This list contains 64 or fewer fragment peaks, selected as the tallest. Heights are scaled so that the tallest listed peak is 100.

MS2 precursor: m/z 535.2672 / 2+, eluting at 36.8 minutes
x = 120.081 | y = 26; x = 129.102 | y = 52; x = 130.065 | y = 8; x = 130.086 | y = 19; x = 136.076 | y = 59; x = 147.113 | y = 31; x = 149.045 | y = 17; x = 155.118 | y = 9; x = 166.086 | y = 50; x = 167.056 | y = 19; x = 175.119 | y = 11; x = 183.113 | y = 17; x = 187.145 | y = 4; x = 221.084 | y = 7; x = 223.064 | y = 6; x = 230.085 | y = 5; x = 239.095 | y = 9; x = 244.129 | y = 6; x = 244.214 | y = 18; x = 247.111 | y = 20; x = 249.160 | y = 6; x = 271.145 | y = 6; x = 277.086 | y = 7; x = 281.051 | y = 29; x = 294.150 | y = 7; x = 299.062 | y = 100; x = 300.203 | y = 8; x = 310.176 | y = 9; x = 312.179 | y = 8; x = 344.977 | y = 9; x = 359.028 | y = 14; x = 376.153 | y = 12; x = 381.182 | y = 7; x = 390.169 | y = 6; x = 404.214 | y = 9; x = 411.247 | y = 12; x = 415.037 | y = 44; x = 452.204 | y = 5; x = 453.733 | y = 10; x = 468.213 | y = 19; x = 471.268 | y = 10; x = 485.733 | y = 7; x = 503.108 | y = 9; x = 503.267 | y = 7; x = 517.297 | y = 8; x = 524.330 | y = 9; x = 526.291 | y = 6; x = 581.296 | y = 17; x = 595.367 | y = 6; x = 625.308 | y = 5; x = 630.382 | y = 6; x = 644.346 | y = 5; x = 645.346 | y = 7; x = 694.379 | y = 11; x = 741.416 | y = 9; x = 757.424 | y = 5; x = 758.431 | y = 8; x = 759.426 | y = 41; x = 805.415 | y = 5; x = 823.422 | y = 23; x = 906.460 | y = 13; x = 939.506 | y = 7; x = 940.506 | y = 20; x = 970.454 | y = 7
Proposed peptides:
1. VM(ox)ELLSSM(ox)K: 99%
PTMs: oxidation on M2 and oxidation on M8
Molecular formula: C44H80N10O16S2
Calculated monoisotopic mass: 1068.5195 Da
Explained intensity: 36%
Bonds covered: 8 of 8
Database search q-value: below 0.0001
Protein: Uncharacterized protein (EHI_035430, C4LXX4)
Protein positions: 1624-1632
Species: Entamoeba histolytica
Observed mass: 1068.520 Da
Peak annotations: 147.113 [y1 +K]; 294.150 [y2 +M(ox)]; 381.182 [y3 +S]; 468.213 [y4 +S]; 581.296 [y5 +L]; 694.379 [y6 +L]; 823.422 [y7 +E]; 970.454 [y8 +M(ox)]; 485.733 [y8²⁺]; 247.111 [b2 +VM(ox)]; 376.153 [b3 +E]; 129.102 [y1-H2O]; 130.086 [y1-NH3]; 404.214 [y4-CH4SO]; 517.297 [y5-CH4SO]; 630.382 [y6-CH4SO]; 759.426 [y7-CH4SO]; 805.415 [y7-H2O]; 906.460 [y8-CH4SO]; 453.733 [y8-CH4SO²⁺]; 183.113 [b2-CH4SO]; 503.267 [precursor-CH4SO²⁺]

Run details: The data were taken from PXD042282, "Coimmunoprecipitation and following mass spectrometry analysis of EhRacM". Source species: Entamoeba histolytica HM-1:IMSS. Sample conditions: strain: HM-1:IMSS; material: trophozoites; genotype: HA-EhRacM overexpression; treatment: DSP crosslinking; medium: BIS medium; extract: anti-HA co-immunoprecipitation eluate. Digestion was done with trypsin. MS/MS acquired on Orbitrap Fusion Lumos.